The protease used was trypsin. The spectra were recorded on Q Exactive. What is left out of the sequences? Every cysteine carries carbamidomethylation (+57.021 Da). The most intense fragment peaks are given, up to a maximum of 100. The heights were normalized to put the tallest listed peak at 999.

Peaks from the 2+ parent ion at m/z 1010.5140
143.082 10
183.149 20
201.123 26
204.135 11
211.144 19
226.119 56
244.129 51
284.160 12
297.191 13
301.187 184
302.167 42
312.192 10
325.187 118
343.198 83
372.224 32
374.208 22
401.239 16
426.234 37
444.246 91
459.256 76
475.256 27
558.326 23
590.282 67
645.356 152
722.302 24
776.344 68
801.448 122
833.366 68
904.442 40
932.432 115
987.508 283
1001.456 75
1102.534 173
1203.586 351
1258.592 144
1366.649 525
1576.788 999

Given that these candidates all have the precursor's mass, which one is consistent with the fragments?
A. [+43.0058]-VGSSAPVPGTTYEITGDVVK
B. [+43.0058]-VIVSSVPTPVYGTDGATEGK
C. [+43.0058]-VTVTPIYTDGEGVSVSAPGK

C. Matched b and y ion counts: 1 for A, 2 for B and 16 for C.

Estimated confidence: 0.85
Peak labels: 143.082 is b1; 183.149 is int. PI-CO; 201.123 is int. TV; 204.135 is y2; 211.144 is int. PI; 226.119 is b2-H2O; 244.129 is b2; 284.160 is y3-NH3; 301.187 is y3; 312.192 is int. TPI; 325.187 is b3-H2O; 343.198 is b3; 372.224 is y4; 374.208 is int. PIY; 426.234 is b4-H2O; 444.246 is b4; 459.256 is y5; 475.256 is int. TPIY; 558.326 is y6; 590.282 is int. PIYTD; 645.356 is y7; 801.448 is y9; 987.508 is y11; 1102.534 is y12; 1203.586 is y13; 1258.592 is b12-H2O; 1366.649 is y14; 1576.788 is y16